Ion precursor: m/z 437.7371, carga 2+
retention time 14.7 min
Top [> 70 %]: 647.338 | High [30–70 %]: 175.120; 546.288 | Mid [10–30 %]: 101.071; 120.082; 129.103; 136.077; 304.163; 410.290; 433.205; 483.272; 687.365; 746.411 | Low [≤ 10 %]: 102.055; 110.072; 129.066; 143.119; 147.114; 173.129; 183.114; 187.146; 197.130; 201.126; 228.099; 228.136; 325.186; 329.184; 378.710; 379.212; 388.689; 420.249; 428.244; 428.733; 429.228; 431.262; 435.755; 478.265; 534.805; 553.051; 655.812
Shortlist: {"GAVTLEER": "very strong, 99%"}
Theoretical neutral mass: 873.4556 Da; Matched intensity: 61%; Bond coverage: 6 of 7; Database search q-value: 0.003; Measured neutral mass: 873.460 Da; Peptide ends: one end was not made by the enzyme; Order not shown by the fragments: G1-A2
Fragment matches: 101.071 a2 | 102.055 immonium E | 129.066 b2 | 173.129 internal VT-CO | 175.120 y1 | 183.114 internal VT-H2O | 201.126 internal VT | 228.136 b3 | 304.163 y2 | 329.184 b4 | 428.733 precursor-H2O²⁺ | 429.228 precursor-NH3²⁺ | 433.205 y3 | 546.288 y4 | 647.338 y5 | 746.411 y6

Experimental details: Species of origin: Desulfofundulus sp. TPOSR. Sample conditions: strain: TPOSR (DSM 110707); genome: GCF_011393055.1; material: cells; treatment: lactate (20 mM) as electron donor; time: mid-exponential phase. Digestion of the proteins employed trypsin. Measured on Orbitrap Exploris 480 (HCD).